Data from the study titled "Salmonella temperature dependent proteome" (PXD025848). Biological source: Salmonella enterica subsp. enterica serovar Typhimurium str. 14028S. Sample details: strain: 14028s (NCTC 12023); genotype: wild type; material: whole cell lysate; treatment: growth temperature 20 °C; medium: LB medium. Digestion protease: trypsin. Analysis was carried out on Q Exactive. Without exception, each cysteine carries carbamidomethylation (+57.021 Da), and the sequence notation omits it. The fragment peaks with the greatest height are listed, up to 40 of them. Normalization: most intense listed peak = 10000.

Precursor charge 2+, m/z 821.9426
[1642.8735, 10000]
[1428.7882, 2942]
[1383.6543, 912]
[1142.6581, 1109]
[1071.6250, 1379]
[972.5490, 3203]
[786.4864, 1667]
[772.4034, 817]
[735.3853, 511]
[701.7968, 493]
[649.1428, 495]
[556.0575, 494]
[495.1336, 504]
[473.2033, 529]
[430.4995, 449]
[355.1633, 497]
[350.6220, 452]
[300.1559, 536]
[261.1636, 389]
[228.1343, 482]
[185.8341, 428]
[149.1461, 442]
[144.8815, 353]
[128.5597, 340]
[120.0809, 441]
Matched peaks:
355.1633,b4-H2O
772.4034,y15^2+
786.4864,y7
972.5490,y9
1071.6250,y10
1142.6581,y11
1428.7882,y14
1642.8735,parent
Rank 1: VDGTQAVADVRAALEK (highly likely)
PTMs: none
Elemental formula: C69H119N21O25
Theoretical neutral mass: 1641.8686 Da
Precursor mass error: +1.2 ppm
Backbone bonds with an ion: 6 of 15
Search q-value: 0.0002